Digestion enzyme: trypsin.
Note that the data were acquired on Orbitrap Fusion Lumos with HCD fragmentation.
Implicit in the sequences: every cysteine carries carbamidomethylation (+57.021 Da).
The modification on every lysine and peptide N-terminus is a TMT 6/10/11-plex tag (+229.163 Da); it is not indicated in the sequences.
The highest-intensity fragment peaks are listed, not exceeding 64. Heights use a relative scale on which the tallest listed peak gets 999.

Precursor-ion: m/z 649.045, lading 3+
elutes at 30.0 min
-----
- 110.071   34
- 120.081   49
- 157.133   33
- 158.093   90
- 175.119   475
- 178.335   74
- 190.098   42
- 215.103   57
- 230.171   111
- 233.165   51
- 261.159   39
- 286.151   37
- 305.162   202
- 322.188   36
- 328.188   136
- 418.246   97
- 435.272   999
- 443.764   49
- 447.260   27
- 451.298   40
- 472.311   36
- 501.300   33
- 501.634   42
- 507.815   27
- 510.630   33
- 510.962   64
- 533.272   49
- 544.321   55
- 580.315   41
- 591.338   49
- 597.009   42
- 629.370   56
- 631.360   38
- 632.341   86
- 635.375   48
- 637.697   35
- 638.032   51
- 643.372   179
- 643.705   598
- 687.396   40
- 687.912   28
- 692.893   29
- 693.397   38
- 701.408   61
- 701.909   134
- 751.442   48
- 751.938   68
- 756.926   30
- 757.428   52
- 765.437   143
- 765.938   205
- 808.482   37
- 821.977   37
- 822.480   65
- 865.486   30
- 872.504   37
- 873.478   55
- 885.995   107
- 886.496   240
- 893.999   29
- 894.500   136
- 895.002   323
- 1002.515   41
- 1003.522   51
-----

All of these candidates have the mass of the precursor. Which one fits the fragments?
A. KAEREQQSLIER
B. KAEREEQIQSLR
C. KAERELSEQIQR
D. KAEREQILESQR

Answer: C (KAERELSEQIQR).

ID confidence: confident, 99%
Peak annotations: 158.093 [y1-NH3]; 175.119 [y1]; 230.171 [tag ion]; 286.151 [y2-NH3]; 472.311 [b4²⁺]; 544.321 [y4]; 643.372 [precursor-NH3³⁺]; 692.893 [b8-NH3²⁺]; 693.397 [b8-NH3²⁺+i]; 701.408 [b8²⁺]; 756.926 [b9-NH3²⁺]; 757.428 [b9-NH3²⁺+i]; 765.437 [b9²⁺]; 765.938 [b9²⁺+i]; 821.977 [b10²⁺]; 822.480 [b10²⁺+i]; 873.478 [y7]; 885.995 [b11²⁺]; 1002.515 [y8]; 1003.522 [y8+i]